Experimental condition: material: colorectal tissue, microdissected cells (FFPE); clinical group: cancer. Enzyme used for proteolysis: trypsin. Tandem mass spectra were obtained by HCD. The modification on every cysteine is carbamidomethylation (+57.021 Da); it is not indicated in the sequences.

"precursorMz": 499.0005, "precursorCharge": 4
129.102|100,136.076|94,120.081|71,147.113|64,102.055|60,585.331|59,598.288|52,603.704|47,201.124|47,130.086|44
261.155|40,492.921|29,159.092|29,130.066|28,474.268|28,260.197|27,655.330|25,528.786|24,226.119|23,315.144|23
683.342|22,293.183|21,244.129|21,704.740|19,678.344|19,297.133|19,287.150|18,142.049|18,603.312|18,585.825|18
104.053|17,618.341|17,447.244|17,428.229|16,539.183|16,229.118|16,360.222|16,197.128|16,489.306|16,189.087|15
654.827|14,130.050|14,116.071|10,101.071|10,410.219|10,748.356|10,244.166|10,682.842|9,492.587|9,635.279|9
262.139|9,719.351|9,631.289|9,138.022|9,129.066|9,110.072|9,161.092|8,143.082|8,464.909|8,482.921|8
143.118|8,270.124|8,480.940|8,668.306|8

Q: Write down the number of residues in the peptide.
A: 16 residues in total.

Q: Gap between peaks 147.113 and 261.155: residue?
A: Gap: 114.042 | Match: asparagine (N) | Residue mass: 114.043

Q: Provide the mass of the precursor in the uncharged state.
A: That works out to 1991.973 Da: (m/z − 1.00728) × 4.

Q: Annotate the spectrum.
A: y1 (147.11), y2 (261.16), y3 (360.22), y4 (474.27), y5 (603.31), y10^2+ (598.29), y11^2+ (654.83), y12^2+ (719.35), b2 (315.14), b3 (428.23), y1-H2O (129.10), y1-NH3 (130.09), y2-NH3 (244.13), b2-H2O (297.13), b3-H2O (410.22), b5-NH3 (668.31), a1 (101.07), a2 (287.15), Imm-E (102.06), Imm-Y (136.08), Imm-W (159.09)

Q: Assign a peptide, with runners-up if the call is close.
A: QWLQEIDRYASENVNK (0.99)

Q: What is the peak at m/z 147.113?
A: The ion observed at m/z 147.113 is y1. It represents the last residue (K), charge 1+.